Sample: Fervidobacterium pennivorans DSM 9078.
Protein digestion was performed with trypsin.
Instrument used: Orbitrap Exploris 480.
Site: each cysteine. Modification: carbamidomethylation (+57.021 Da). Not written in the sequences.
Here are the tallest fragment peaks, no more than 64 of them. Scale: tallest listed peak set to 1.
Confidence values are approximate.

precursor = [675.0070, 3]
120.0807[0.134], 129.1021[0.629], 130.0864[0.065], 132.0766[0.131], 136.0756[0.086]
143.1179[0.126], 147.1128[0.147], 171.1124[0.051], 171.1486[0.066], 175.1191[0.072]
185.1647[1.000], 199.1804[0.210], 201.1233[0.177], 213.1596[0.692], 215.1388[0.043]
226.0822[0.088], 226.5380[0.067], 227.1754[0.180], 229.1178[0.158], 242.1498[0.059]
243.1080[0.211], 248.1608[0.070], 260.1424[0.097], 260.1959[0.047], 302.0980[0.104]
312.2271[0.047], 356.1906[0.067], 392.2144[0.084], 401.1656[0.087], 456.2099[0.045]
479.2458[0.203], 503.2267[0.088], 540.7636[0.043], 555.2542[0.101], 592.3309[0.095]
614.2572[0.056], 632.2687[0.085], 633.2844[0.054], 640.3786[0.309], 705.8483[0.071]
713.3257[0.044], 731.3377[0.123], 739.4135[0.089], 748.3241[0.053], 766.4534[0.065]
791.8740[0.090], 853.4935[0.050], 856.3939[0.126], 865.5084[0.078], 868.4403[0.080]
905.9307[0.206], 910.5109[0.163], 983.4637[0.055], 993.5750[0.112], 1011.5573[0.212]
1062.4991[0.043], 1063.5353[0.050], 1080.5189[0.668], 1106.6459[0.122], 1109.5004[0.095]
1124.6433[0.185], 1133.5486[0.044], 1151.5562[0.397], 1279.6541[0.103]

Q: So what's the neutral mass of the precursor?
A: First m/z − 1.00728, then × 3: 2021.999 Da.

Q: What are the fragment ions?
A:
120.0807: imm F
129.1021: y1-H2O
130.0864: y1-NH3
147.1128: y1
185.1647: a2
201.1233: int LS
213.1596: b2
229.1178: int VE
248.1608: y2
260.1424: int MK
302.0980: int EGD
312.2271: b3
392.2144: y4
401.1656: int VEGD
479.2458: y5
540.7636: y10 2+
592.3309: y6
705.8483: y13 2+
791.8740: y15 2+
856.3939: y16 2+
868.4403: y8
905.9307: y17 2+
983.4637: y9
1080.5189: y10
1133.5486: y11-H2O
1151.5562: y11
1279.6541: y12

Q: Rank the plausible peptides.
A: LVVEGDMKAPDEFLSGSTK - 99%

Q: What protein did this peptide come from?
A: Rad50/SbcC-type AAA domain-containing protein (Ferpe_1043, H9UCA7), residues 725 to 743.

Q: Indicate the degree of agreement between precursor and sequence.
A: We calculate m/z 675.0066, so the error is +0.6 ppm.

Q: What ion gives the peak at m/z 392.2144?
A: The m/z 392.2144 peak is y4, meaning the last 4 residues (GSTK), charge 1+.